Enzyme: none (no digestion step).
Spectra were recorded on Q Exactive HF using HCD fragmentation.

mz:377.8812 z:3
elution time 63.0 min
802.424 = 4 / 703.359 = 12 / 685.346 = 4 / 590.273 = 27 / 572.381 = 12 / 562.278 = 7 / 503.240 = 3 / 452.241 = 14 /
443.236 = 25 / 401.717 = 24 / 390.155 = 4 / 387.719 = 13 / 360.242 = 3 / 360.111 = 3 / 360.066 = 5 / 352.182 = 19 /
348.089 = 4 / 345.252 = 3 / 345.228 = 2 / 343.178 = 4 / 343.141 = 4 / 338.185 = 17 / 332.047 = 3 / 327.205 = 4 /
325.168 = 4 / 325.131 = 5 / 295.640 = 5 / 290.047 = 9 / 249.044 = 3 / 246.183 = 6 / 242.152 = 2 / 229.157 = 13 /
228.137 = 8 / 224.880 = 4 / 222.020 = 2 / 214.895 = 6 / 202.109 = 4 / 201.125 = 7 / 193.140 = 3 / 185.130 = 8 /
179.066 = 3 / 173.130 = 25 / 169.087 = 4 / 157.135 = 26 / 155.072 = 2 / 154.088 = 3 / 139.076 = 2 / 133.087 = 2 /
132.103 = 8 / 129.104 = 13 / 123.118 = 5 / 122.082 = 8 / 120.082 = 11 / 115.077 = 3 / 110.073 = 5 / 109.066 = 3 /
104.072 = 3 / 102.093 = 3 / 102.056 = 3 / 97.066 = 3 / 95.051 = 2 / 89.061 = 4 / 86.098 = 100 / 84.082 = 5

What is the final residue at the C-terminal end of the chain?
Leucine or isoleucine (L/I)

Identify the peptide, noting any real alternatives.
* SLDHHIVTPL | 99%

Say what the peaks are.
86.098 imm(L/I), 110.073 imm(H), 132.103 y1, 173.130 a2, 201.125 b2, 229.157 y2, 295.640 b5++, 343.178 b6-H2O++, 352.182 b6++, 390.155 DHH internal, 401.717 b7++, 443.236 b8-H2O++, 452.241 b8++, 503.240 LDHH internal, 562.278 a5, 590.273 b5, 685.346 b6-H2O, 703.359 b6, 802.424 b7